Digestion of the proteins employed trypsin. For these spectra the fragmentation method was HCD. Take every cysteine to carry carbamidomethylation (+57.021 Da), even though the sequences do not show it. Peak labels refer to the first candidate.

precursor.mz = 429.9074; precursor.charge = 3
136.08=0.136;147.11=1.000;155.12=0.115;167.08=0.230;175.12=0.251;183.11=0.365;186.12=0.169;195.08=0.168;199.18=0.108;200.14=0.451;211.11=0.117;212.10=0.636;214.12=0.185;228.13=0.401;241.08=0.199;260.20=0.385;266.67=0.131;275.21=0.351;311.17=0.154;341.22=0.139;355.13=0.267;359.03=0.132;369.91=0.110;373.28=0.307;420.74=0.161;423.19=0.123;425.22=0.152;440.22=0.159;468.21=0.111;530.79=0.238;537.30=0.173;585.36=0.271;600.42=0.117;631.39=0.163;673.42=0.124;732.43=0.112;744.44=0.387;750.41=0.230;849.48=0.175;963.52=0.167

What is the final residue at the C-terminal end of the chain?
Residue: lysine (K).

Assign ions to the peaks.
147.11: y1
275.21: y2
537.30: y4
750.41: y6
849.48: y7
963.52: y8
530.79: y9++
228.13: b2
211.11: b2-NH3
200.14: a2
311.17: int. PNV
425.22: int. NPNV

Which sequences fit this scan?
INPNVNVFDKK (99%)